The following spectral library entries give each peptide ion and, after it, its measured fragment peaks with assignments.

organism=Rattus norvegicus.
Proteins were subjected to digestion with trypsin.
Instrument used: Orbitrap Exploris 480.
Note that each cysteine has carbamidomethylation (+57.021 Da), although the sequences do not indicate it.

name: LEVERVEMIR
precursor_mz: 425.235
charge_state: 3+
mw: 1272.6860
mzs: [120.081, 129.102, 136.076, 143.118, 147.113, 171.113, 173.092, 175.119, 199.181, 201.087, 201.123, 215.139, 226.119, 226.328, 227.175, 229.118, 243.134, 246.181, 294.515, 324.131, 392.744, 419.243, 441.269, 467.257, 514.804, 548.286, 552.239, 584.371, 587.343, 604.329, 613.330, 647.355, 716.380, 737.381, 744.370, 803.457, 873.412, 932.504, 1031.566, 1160.609]
intensities: [33, 26, 19, 16, 14, 7, 6, 30, 4, 4, 12, 30, 4, 10, 5, 5, 11, 4, 5, 4, 4, 8, 28, 6, 20, 7, 5, 5, 4, 5, 5, 8, 4, 6, 5, 12, 4, 9, 100, 80]
assignment: [null, null, null, null, null, null, null, "y1+", null, null, "internal EV-CO", "a2+", null, null, null, "internal EV", "b2+", null, null, null, null, "y3+", null, null, null, "y4+", null, null, null, null, null, "y5+", null, null, null, "y6+", null, "y7+", "y8+", "y9+"]
How sure: very high

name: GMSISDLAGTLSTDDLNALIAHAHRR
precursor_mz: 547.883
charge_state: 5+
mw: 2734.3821
mzs: [120.081, 129.102, 136.076, 159.076, 161.074, 161.092, 173.128, 175.119, 187.144, 189.069, 189.087, 201.123, 203.066, 214.119, 226.328, 254.149, 276.101, 316.150, 487.294, 655.345, 685.377, 743.394, 747.413, 768.430, 860.495, 881.512, 1044.615, 1095.518, 1095.619, 1158.660, 1271.746, 1386.772, 1459.764, 1484.781, 1501.797, 1602.847, 1653.857, 1689.878, 1802.957, 1943.018]
intensities: [30, 24, 23, 9, 65, 13, 96, 31, 17, 31, 19, 38, 10, 24, 69, 12, 15, 18, 51, 13, 10, 12, 19, 17, 50, 12, 63, 30, 35, 85, 46, 58, 9, 15, 83, 51, 20, 100, 11, 13]
assignment: [null, null, null, "internal GT", "a2+", "internal ST-CO", "internal SI-CO", "y1+", null, "b2+", "internal ST", "internal SI", "internal SD", null, null, null, "b3+", "internal ISD", "y8++", null, "y12-NH3++", null, "y6+", null, "y7+", null, "y9+", null, null, "y10+", "y11+", "y12+", null, "y13-NH3+", "y13+", "y14+", null, "y15+", "y16+", "y18-H2O+"]
How sure: very high

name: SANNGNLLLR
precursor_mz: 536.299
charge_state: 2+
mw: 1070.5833
mzs: [120.081, 129.102, 131.082, 136.076, 147.113, 149.045, 159.076, 175.119, 184.072, 199.181, 212.067, 215.139, 226.333, 227.175, 229.093, 240.134, 260.197, 272.172, 276.101, 288.203, 299.062, 306.160, 307.143, 369.225, 401.287, 415.037, 514.371, 519.255, 579.324, 590.284, 628.414, 654.805, 685.436, 690.324, 746.866, 799.478, 809.462, 913.521, 936.473, 995.530]
intensities: [60, 96, 100, 24, 28, 12, 44, 87, 14, 28, 9, 11, 14, 10, 9, 10, 15, 10, 10, 35, 48, 15, 9, 8, 40, 18, 28, 9, 10, 12, 22, 9, 67, 42, 15, 51, 9, 44, 15, 14]
assignment: [null, null, "a2+", null, null, null, "b2+", "y1+", null, "internal LL-CO", null, null, null, "internal LL", "internal NN", null, null, null, null, "y2+", null, null, null, null, "y3+", null, "y4+", null, null, null, "y5+", null, "y6+", null, null, "y7+", null, "y8+", null, null]
How sure: very high

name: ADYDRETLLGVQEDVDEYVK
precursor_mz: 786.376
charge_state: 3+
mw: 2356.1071
mzs: [120.081, 129.102, 136.076, 147.113, 157.097, 171.113, 199.181, 226.328, 235.108, 245.077, 246.181, 260.124, 263.102, 362.171, 409.244, 427.183, 468.726, 538.287, 618.338, 653.313, 752.381, 774.428, 778.371, 845.468, 851.353, 867.411, 936.443, 964.437, 996.450, 1002.514, 1049.530, 1077.522, 1107.483, 1124.503, 1134.543, 1205.616, 1233.608, 1254.703, 1280.608, 1796.958]
intensities: [13, 40, 19, 15, 9, 9, 8, 100, 22, 9, 10, 8, 21, 10, 13, 7, 8, 11, 15, 16, 12, 31, 8, 37, 18, 22, 9, 33, 27, 8, 12, 23, 18, 15, 57, 15, 17, 8, 13, 11]
assignment: [null, "y1-H2O+", "immonium Y", "y1+", "internal GV", "internal LG", null, null, null, "internal ED", "y2+", null, null, null, "y3+", null, null, "y4+", null, "y5+", "y6+", null, null, null, "b7+", "y7+", "a8+", "b8+", "y8+", null, "a9+", "b9+", "y9-NH3+", "y9+", "b10+", "a11+", "b11+", null, "y11+", null]
How sure: very high